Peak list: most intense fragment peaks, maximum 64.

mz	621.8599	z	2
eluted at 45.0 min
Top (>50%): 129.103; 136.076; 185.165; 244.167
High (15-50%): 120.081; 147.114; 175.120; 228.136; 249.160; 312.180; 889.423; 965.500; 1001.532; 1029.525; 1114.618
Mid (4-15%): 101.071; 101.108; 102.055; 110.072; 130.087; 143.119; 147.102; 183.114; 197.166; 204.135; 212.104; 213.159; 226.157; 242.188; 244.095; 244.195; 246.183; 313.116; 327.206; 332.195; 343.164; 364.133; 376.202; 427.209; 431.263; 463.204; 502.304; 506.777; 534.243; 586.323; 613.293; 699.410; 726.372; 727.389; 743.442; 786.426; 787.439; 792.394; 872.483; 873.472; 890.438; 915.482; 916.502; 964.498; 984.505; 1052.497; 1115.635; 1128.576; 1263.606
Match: KLEEQLRDLV (fairly confident)
Modified residues: none | Intensity explained: 16% | Bonds covered: 6 of 9 | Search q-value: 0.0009 | Species: Saccharomyces cerevisiae | Order not shown by the fragments: Q5-L6, R7-D8, L9-V10
Fragment annotation: y_8 at 1001.532 | y_9 at 1114.618 | y_2-H2O at 213.159 | y_7 at 872.483 | y_4 at 502.304 | immonium Q at 101.071 | a_1 at 101.108 | b_8(2+) at 506.777 | y_6 at 743.442 | immonium E at 102.055 | b_2 at 242.188 | y_8-NH3 at 984.505

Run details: Derived from Saccharomyces cerevisiae. Percoll-gradient purified mitochondria from YPGlyA-grown cells, guanidine lysis, acetone precipitation, tryptic digestion; Evosep One with Orbitrap Exploris 480, DDA positive mode; searches include phosphoadenosine (HKSTY) and phosphorylation variable modifications. The sample: material: mitochondria; genotype: fmp40 deletion; method: Orbitrap Exploris 480, DDA positive mode. Digestion protease: trypsin. Fragment ions were generated by HCD.